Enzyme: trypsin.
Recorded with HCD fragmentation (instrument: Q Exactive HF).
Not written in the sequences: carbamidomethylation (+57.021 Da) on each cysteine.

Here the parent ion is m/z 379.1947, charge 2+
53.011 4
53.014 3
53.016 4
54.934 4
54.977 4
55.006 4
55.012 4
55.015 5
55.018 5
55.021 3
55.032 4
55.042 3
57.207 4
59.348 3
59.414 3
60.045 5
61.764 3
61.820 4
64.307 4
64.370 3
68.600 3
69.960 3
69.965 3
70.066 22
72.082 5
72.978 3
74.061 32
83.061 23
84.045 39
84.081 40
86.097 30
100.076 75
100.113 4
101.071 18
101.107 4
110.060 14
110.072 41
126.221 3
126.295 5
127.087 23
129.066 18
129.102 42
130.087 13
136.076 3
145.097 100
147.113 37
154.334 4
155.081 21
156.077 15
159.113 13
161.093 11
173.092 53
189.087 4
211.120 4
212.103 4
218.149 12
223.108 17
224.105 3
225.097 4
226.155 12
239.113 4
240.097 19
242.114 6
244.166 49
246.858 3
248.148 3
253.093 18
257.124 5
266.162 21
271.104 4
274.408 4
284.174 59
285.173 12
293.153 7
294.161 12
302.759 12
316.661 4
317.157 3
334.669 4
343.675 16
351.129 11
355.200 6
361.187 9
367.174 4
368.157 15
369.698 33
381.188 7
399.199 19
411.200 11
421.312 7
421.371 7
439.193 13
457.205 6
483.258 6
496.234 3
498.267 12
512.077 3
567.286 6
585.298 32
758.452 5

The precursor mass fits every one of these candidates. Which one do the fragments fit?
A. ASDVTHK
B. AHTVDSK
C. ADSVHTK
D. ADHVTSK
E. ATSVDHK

The answer is E, ATSVDHK. Matching b and y ions: 3 for A, 2 for B, 2 for C, 3 for D and 8 for E.

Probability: 99%
Assigned peaks: 145.097 -> a2; 284.174 -> y2; 173.092 -> b2; 129.102 -> y1-H2O; 110.072 -> H immonium; 84.081 -> K-NH3 immonium; 147.113 -> y1; 585.298 -> y5; 74.061 -> T immonium; 266.162 -> y2-H2O; 155.081 -> b2-H2O; 399.199 -> y3; 343.675 -> y6++; 439.193 -> int SVDH; 130.087 -> y1-NH3; 498.267 -> y4; 293.153 -> y5++; 381.188 -> y3-H2O; 242.114 -> b3-H2O; 567.286 -> y5-H2O; 72.082 -> V immonium; 60.045 -> S immonium; 334.669 -> y6-H2O++; 101.107 -> K immonium